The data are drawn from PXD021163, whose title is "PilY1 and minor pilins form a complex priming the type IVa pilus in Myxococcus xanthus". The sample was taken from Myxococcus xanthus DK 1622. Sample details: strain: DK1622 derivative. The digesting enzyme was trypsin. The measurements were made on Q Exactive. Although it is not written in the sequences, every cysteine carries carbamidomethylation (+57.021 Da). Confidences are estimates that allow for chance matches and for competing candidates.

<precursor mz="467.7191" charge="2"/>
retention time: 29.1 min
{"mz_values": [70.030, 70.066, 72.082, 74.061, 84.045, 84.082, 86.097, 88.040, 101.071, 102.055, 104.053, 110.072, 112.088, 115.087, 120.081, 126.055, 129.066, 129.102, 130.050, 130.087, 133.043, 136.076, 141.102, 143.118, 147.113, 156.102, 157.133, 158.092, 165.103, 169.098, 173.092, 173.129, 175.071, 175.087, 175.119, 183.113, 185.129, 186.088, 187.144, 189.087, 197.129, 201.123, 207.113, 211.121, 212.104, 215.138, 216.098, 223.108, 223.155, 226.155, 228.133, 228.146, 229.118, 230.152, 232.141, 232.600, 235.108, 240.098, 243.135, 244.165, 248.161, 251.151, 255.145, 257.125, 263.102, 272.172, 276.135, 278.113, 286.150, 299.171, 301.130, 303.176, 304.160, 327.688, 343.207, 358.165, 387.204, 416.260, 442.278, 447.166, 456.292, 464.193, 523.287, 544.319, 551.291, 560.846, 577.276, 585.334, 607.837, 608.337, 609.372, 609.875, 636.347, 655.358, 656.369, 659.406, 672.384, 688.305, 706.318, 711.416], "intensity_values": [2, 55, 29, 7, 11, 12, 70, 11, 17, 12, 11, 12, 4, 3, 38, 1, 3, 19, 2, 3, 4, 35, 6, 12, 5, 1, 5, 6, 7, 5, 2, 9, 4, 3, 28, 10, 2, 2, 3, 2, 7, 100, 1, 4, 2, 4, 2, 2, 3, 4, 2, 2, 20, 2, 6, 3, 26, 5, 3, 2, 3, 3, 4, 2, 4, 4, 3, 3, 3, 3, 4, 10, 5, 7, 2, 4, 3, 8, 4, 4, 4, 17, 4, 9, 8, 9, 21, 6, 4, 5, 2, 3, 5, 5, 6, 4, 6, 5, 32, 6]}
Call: DLEICER
Conf.: almost certain
Error: +1.1 ppm | From protein: Glutathione synthetase (gshB, Q1DGC3) | Neutral mass: 933.424 Da
Fragment matches: 201.123 (a2), 86.097 (immonium L/I), 706.318 (y5), 175.119 (y1), 577.276 (y4), 229.118 (b2), 464.193 (y3), 102.055 (immonium E), 88.040 (a1), 84.045 (immonium E-H2O), 158.092 (y1-NH3), 688.305 (y5-H2O), 304.160 (y2), 447.166 (y3-NH3), 133.043 (immonium C(cam)), 112.088 (immonium R-NH3), 358.165 (b3), 286.150 (y2-H2O)